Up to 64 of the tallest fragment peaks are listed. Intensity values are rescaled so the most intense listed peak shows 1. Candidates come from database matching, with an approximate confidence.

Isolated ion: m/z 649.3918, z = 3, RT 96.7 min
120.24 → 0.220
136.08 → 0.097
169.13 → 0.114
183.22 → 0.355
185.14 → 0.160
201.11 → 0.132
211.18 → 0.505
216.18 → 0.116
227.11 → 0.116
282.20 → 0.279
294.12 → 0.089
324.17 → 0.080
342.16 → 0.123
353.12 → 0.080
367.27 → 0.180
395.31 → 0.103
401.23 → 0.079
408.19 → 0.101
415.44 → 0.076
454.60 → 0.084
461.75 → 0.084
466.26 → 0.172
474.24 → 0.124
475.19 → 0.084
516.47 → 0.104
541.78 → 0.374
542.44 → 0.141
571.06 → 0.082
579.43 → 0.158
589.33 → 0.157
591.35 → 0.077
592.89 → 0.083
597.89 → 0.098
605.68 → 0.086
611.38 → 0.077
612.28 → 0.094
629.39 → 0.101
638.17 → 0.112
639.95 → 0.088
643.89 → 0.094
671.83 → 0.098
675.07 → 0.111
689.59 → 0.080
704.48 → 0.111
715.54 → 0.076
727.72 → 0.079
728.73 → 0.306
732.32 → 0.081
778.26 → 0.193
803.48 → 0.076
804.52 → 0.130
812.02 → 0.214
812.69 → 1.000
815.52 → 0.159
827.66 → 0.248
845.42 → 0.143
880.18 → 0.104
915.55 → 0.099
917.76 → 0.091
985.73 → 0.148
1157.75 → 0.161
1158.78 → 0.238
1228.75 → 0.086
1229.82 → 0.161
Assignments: [(136.08, "immonium Y"), (183.22, "a2"), (211.18, "b2"), (324.17, "b3"), (353.12, "y9^3+"), (401.23, "y3"), (541.78, "y15^3+"), (579.43, "y10^2+ or y16^3+"), (671.83, "y12^2+"), (812.02, "y15^2+"), (815.52, "y6"), (985.73, "y8"), (1157.75, "y10"), (1228.75, "y11")]
Matches:
* IPIPALLATAAVHNYLIR (confidence 99%)
Modified residues: none; Formula: C92H152N24O22; Monoisotopic mass: 1945.1513 Da; Error: +1.2 ppm; Share of listed intensity explained: 27%; Backbone bonds with an ion: 9 of 17; Measured neutral mass: 1945.154 Da

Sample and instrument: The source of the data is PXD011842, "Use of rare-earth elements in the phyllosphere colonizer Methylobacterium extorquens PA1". organism=Methylorubrum extorquens PA1. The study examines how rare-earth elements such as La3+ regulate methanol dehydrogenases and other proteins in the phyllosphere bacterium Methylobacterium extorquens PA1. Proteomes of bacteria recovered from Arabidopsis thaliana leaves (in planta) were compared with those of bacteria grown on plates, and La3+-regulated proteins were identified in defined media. The sample: strain: PA1; material: bacterial cells. Enzyme used for proteolysis: trypsin. Run on Orbitrap Fusion, fragmented with HCD. The fragment scans are low resolution (about ±0.5 m/z).